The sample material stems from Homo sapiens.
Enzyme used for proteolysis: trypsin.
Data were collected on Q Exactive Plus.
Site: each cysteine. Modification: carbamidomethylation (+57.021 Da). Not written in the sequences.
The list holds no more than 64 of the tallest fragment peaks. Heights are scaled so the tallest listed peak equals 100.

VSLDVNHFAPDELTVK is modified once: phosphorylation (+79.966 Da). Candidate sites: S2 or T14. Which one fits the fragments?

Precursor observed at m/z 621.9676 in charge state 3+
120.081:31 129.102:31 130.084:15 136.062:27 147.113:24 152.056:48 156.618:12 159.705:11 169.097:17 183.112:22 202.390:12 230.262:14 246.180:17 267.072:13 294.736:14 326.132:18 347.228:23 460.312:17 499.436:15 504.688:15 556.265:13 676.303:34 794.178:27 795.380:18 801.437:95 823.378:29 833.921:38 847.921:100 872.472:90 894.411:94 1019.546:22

The site is S2: VS(+79.97)LDVNHFAPDELTVK. y3 at 347.228, y7 at 801.437 and y8 at 872.472 can be explained by S2 but not by T14.

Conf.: 0.99
Peak labels: [(120.081, "Imm-F"), (129.102, "y1-H2O"), (130.084, "y1-NH3"), (147.113, "y1"), (169.097, "b2-H3PO4"), (246.180, "y2"), (267.072, "b2"), (347.228, "y3"), (460.312, "y4"), (556.265, "internal PDELT"), (801.437, "y7"), (833.921, "y15-H3PO4²⁺"), (872.472, "y8"), (1019.546, "y9")]